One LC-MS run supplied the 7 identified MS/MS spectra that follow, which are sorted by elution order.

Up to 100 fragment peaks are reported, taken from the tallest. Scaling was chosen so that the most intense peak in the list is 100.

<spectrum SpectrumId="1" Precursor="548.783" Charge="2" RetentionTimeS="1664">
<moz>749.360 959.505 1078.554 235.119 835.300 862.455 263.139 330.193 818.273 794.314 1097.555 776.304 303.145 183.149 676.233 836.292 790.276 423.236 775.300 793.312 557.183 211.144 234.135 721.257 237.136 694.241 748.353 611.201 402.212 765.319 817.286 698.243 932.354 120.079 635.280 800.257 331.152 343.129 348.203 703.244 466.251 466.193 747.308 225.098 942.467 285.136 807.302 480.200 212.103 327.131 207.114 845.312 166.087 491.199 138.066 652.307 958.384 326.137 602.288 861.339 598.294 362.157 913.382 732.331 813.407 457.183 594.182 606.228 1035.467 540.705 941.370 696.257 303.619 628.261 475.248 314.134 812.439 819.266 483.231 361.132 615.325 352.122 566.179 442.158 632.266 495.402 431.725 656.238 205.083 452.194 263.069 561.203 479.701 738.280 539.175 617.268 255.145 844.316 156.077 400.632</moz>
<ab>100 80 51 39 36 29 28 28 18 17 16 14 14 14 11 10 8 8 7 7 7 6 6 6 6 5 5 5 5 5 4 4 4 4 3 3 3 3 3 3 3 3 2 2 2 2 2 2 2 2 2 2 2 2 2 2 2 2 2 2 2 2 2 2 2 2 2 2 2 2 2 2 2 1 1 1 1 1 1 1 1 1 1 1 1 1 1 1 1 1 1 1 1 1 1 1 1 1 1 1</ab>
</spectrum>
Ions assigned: {"166.087": "y1 +F", "423.236": "y3 +RT", "652.307": "y5 +ND", "749.360": "y6 +P", "431.725": "y7²⁺ +L", "959.505": "y8 +P", "235.119": "b2 +HP", "348.203": "b3 +L", "635.280": "y5-NH3", "732.331": "y6-NH3", "942.467": "y8-NH3", "330.193": "b3-H2O", "813.407": "b7-NH3", "183.149": "int(PL-CO)", "211.144": "int(PL)", "212.103": "int(PN)", "327.131": "int(PND)", "483.231": "int(PNDR)", "120.079": "immonium F"}
Candidate sequences:
* HPLPNDRTF	99%
Intensity explained: 41%
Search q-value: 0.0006
Protein: Sperm-associated antigen 5 (SPAG5, Q96R06)
Position in protein: 913-921
Neutral mass: 1095.551 Da
Looks chimeric with: HPNDDDVHF [z=2] - y2 303.145, y3 402.212, y5 632.266, b6 694.241, b7 793.312, y7 861.339

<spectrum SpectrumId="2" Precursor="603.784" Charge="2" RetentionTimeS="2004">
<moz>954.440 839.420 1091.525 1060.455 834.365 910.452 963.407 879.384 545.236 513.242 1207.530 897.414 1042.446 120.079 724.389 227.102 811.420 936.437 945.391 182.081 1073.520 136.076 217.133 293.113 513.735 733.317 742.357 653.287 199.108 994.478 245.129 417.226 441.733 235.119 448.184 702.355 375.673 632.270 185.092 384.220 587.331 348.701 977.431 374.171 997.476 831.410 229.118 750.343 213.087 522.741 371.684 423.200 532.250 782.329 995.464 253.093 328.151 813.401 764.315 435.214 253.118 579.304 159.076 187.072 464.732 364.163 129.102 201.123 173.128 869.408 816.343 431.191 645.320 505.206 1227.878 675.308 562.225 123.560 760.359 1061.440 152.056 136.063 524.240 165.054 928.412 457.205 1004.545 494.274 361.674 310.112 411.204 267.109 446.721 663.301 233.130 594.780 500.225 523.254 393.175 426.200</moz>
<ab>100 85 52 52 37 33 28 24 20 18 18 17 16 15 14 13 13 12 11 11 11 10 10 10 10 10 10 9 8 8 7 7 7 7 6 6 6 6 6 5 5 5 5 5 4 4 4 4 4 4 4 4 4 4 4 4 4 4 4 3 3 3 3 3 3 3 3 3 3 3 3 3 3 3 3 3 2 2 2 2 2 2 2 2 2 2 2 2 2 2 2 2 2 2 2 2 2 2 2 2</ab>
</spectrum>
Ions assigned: {"182.081": "y1 +Y", "253.118": "y2 +A", "505.206": "y4 +HD", "562.225": "y5 +G", "675.308": "y6 +L", "831.410": "y7 +R", "994.478": "y8 +Y", "1091.525": "y9 +P", "213.087": "b2 +DP", "532.250": "b4 +YR", "702.355": "b6 +LG", "839.420": "b7 +H", "954.440": "b8 +D", "513.242": "b9²⁺ +A", "813.401": "y7-H2O", "1073.520": "y9-H2O", "411.204": "b7-H2O²⁺", "936.437": "b8-H2O", "185.092": "a2", "811.420": "a7", "594.780": "prec-H2O²⁺", "310.112": "int(GHD)", "417.226": "int(PYR)", "423.200": "int(LGHD)", "587.331": "int(PYRLG)", "724.389": "int(PYRLGH)", "136.076": "immonium Y"}
Candidate sequences:
* DPYRLGHDAY	99%
Intensity explained: 42%
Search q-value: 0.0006
Protein: Protein SON (SON, P18583)
Position in protein: 933-942
Neutral mass: 1205.553 Da
Looks chimeric with: FPETTSPHEY [z=2] - b2 245.129, b3 374.171, y3 448.184, y4 545.236, y5 632.270, b6 663.301, y6 733.317, y7 834.365, b8 897.414, y8 963.407, y9 1060.455

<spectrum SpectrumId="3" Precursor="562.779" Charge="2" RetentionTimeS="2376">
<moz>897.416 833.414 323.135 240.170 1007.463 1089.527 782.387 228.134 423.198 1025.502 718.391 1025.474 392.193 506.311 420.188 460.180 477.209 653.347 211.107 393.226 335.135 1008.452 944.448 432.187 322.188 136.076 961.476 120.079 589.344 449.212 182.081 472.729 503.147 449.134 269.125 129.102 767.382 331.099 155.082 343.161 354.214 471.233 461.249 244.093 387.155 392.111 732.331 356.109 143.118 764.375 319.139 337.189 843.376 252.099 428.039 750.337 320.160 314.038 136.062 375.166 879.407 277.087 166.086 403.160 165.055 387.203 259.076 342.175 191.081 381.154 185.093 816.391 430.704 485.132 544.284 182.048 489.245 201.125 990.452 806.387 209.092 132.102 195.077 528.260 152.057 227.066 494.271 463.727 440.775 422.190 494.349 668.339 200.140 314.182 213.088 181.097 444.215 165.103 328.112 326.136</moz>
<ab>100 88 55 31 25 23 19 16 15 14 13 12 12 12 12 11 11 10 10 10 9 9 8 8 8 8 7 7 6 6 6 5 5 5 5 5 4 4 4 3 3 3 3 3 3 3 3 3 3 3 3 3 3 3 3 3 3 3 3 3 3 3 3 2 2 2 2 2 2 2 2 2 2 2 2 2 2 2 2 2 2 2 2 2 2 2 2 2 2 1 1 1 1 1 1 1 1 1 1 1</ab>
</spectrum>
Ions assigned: {"166.086": "y1 +F", "322.188": "y2 +R", "393.226": "y3 +A", "506.311": "y4 +L", "653.347": "y5 +M[Oxidation]", "782.387": "y6 +E", "897.416": "y7 +D", "449.212": "y7²⁺", "1025.474": "y8 +Q", "228.134": "b2 +VQ", "343.161": "b3 +D", "732.331": "b6 +EM[Oxidation]L", "589.344": "y5-CH4SO", "718.391": "y6-CH4SO", "764.375": "y6-H2O", "833.414": "y7-CH4SO", "879.407": "y7-H2O", "961.476": "y8-CH4SO", "1007.463": "y8-H2O", "1008.452": "y8-NH3", "211.107": "b2-NH3", "326.136": "b3-NH3", "471.233": "b8-H2O²⁺", "200.140": "a2", "392.111": "int(DEM[Oxidation])", "120.079": "immonium F"}
Candidate sequences:
* VQDEM[Oxidation]LARF	99%
Intensity explained: 50%
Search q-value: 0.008
Protein: DNA replication licensing factor MCM2 (MCM2, P49736)
Position in protein: 670-678
Neutral mass: 1123.543 Da

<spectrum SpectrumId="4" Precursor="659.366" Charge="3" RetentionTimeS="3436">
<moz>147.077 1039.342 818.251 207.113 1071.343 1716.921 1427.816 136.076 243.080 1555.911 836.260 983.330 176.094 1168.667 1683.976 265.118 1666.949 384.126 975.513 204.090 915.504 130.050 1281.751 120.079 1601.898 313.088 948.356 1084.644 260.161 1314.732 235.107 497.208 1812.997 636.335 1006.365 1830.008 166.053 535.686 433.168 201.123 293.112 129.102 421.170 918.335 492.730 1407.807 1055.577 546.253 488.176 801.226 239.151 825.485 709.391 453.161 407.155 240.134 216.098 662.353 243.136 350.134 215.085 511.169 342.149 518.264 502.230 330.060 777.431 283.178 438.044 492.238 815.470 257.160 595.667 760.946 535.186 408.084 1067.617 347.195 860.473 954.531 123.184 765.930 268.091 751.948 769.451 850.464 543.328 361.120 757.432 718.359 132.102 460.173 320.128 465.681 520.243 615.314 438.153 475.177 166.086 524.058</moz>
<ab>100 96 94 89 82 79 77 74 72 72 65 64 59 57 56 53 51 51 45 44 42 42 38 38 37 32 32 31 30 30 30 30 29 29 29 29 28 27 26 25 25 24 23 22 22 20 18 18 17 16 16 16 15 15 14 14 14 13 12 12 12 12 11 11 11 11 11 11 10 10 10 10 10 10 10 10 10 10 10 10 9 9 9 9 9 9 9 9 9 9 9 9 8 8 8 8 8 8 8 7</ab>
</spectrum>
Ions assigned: {"147.077": "y1 +Q", "260.161": "y2 +L", "1084.644": "y9", "1314.732": "y11 +TE", "1427.816": "y12 +I", "1555.911": "y13 +K", "1683.976": "y14 +Q", "1812.997": "y15 +E", "293.112": "b2 +YE", "421.170": "b3 +Q", "662.353": "b5 +KI", "709.391": "b11²⁺", "765.930": "b12²⁺ +L", "1601.898": "b13 +A", "1716.921": "b14 +D", "1830.008": "b15 +L", "915.504": "b15²⁺", "130.050": "y1-NH3", "243.136": "y2-NH3", "954.531": "y8-NH3", "1067.617": "y9-NH3", "769.451": "y13-H2O²⁺", "1666.949": "y14-NH3", "636.335": "b10-H2O²⁺", "265.118": "a2", "136.076": "immonium Y"}
Candidate sequences:
* YEQKITELRQKLADLQ	99%
Intensity explained: 36%
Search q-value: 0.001
Protein: TNFAIP3-interacting protein 1 (TNIP1, Q15025)
Position in protein: 331-346
Neutral mass: 1975.076 Da

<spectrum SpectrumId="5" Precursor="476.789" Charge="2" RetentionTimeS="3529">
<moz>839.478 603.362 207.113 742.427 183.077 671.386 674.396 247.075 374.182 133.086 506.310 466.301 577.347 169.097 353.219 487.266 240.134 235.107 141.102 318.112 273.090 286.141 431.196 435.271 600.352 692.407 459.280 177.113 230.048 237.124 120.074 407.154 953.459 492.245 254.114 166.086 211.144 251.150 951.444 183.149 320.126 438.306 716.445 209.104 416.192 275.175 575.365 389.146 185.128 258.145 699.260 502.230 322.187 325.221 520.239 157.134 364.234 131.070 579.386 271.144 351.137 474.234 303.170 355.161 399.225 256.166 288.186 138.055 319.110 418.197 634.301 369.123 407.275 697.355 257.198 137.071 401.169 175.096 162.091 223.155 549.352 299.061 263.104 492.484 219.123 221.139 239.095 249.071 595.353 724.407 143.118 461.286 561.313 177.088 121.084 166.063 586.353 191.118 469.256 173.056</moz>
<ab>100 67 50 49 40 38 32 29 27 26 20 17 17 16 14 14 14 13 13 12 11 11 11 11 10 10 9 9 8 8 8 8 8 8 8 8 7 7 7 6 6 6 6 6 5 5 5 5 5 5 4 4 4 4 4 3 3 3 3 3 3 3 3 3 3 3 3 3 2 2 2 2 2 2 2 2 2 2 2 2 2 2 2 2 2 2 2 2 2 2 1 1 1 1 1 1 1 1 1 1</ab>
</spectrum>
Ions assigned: {"166.086": "y1 +F", "237.124": "y2 +A", "374.182": "y3 +H", "487.266": "y4 +L", "600.352": "y5 +I", "671.386": "y6 +A", "742.427": "y7 +A", "839.478": "y8 +P", "211.144": "b2 +IP", "353.219": "b4 +AA", "466.301": "b5 +I", "579.386": "b6 +L", "716.445": "b7 +H", "469.256": "y4-H2O", "183.149": "a2", "325.221": "a4", "438.306": "a5", "240.134": "int(PAA)", "256.166": "int(AAI)", "322.187": "int(LHA)", "364.234": "int(ILH)", "435.271": "int(AILH)", "603.362": "int(PAAILH)"}
Candidate sequences:
* IPAAILHAF	99%
Intensity explained: 44%
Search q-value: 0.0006
Protein: Up-regulator of cell proliferation (URGCP, Q8TCY9)
Position in protein: 795-803
Neutral mass: 951.563 Da

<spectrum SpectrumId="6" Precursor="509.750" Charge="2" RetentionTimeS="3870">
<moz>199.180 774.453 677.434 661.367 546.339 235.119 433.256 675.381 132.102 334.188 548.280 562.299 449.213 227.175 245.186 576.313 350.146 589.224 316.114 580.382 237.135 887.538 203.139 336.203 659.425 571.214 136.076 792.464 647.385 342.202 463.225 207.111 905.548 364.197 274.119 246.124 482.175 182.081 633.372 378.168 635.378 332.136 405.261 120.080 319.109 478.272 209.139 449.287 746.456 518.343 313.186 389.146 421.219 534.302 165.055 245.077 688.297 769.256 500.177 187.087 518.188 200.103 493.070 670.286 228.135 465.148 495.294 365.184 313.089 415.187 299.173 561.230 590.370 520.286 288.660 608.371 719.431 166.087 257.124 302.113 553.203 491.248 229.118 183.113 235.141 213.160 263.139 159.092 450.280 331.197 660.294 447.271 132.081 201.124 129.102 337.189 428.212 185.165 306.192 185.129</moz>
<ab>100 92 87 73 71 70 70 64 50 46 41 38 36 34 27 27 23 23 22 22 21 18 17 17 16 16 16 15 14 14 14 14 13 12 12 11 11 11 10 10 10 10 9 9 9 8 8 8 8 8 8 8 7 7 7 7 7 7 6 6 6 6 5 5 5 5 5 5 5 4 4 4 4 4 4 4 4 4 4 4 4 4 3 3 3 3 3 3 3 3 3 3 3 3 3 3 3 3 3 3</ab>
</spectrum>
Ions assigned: {"132.102": "y1 +L", "203.139": "y2 +A", "331.197": "y3 +Q", "274.119": "b2 +SW", "389.146": "b3 +D", "518.188": "b4 +E", "589.224": "b5 +A", "688.297": "b6 +V", "185.129": "y2-H2O", "313.186": "y3-H2O", "500.177": "b4-H2O", "571.214": "b5-H2O", "670.286": "b6-H2O", "246.124": "a2", "561.230": "a5", "660.294": "a6", "159.092": "immonium W"}
Candidate sequences:
* SWDEAVQAL	90%
Intensity explained: 12%
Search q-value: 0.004
Protein: Gem-associated protein 5 (GEMIN5, Q8TEQ6)
Position in protein: 1219-1227
Neutral mass: 1017.485 Da

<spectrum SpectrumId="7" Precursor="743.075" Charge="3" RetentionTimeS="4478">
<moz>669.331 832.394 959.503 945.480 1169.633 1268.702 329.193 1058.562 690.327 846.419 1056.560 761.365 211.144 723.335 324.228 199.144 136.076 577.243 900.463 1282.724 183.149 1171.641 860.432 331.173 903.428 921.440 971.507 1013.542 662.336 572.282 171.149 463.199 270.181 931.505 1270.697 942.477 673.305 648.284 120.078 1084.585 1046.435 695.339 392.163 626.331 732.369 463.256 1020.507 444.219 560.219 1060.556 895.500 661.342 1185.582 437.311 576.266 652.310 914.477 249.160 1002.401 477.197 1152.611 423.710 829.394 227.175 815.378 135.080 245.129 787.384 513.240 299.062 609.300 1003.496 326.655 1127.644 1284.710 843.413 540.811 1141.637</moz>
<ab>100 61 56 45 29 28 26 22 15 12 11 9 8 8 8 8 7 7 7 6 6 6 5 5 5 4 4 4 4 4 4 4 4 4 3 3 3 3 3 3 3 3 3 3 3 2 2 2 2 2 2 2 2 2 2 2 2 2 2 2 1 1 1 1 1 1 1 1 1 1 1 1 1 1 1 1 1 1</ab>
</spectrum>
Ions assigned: {"329.193": "y3 +GPR", "444.219": "y4 +D", "572.282": "y5 +Q", "669.331": "y6 +P", "832.394": "y7 +Y", "945.480": "y8 +L", "1058.562": "y9 +L", "1171.641": "y10 +L", "1268.702": "y11 +P", "199.144": "b2 +VV", "270.181": "b3 +A", "661.342": "b6 +PFM[Oxidation]", "732.369": "b7 +A", "846.419": "b8 +N", "959.503": "b9 +I", "1056.560": "b10 +P", "1169.633": "b11 +L", "1282.724": "b12 +L", "652.310": "y6-NH3", "326.655": "y6-NH3²⁺", "829.394": "b8-NH3", "895.500": "b9-CH4SO", "942.477": "b9-NH3", "1152.611": "b11-NH3", "171.149": "a2", "931.505": "a9", "1141.637": "a11", "183.149": "int(IP-CO)", "211.144": "int(IP)", "227.175": "int(LL)", "245.129": "int(PF)", "324.228": "int(IPL)", "392.163": "int(PFM[Oxidation])", "437.311": "int(IPLL)", "463.199": "int(APFM[Oxidation])", "577.243": "int(PFM[Oxidation]AN)", "690.327": "int(PFM[Oxidation]ANI)", "136.076": "immonium Y"}
Candidate sequences:
* VVAPFM[Oxidation]ANIPLLLYPQDGPR	99%
Intensity explained: 82%
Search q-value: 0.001
Protein: Prosaposin (PSAP, P07602)
Position in protein: 167-186
Neutral mass: 2226.203 Da

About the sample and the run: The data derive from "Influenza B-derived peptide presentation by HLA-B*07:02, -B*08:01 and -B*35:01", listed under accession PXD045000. The sample analysed here came from Homo sapiens. Data were acquired on peptides that had not been treated with a protease. The experiment used Q Exactive as its mass spectrometer.